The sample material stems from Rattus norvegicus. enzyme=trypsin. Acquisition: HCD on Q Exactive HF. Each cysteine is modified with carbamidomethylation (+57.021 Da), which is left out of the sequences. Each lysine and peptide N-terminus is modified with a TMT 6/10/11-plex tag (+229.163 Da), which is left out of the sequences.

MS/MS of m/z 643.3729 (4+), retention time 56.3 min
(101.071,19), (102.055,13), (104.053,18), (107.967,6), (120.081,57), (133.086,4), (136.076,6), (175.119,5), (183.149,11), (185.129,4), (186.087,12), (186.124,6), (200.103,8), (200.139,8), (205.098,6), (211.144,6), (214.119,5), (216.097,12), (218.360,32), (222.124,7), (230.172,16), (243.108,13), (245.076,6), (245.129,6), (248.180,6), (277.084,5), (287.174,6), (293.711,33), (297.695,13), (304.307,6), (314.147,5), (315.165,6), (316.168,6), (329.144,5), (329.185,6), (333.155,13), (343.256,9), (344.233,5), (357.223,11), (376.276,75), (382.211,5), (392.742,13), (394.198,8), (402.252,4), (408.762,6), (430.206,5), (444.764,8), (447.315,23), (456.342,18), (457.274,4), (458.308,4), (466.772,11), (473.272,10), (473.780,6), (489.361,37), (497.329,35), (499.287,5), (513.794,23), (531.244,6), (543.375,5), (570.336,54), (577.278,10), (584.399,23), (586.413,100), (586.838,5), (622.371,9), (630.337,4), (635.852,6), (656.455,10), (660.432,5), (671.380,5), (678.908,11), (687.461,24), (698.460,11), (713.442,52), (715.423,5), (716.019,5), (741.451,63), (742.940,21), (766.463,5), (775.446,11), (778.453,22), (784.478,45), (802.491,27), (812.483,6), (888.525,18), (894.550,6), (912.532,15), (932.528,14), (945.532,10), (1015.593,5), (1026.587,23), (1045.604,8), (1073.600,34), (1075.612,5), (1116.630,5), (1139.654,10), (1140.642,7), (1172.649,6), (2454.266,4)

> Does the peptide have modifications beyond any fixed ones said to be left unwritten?
Nope.

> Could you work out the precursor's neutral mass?
Computed: 2569.462 Da. Method: (m/z − 1.00728) × 4.

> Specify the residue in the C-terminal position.
K = lysine.

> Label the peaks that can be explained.
376.276,y1 +K
489.361,y2 +L
586.413,y3 +P
293.711,y3²⁺
687.461,y4 +T
344.233,y4²⁺
802.491,y5 +D
1015.593,y7 +NV
343.256,b1 +I
456.342,b2 +L
584.399,b3 +Q
713.442,b4 +E
784.478,b5 +A
912.532,b6 +Q
1026.587,b7 +N
1139.654,b8 +L
392.742,y5-H2O²⁺
766.463,b5-H2O
314.147,internal-AQN
315.165,internal-TNV
316.168,internal-LMA
329.144,internal-QEA
329.185,internal-LTN
101.071,imm Q
102.055,imm E
104.053,imm M
230.172,tag ion

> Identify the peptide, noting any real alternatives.
ILQEAQNLMALTNVDTPLK (confidence 0.99)

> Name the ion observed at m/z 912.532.
Ion b6 is the peak at m/z 912.532: the first 6 residues (ILQEAQ), charge 1+.

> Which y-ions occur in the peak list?
y1, y2, y3, y4, y5 and y7.

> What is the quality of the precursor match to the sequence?
Theoretical m/z 643.3712; mass error +2.7 ppm.

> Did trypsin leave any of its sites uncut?
None were missed.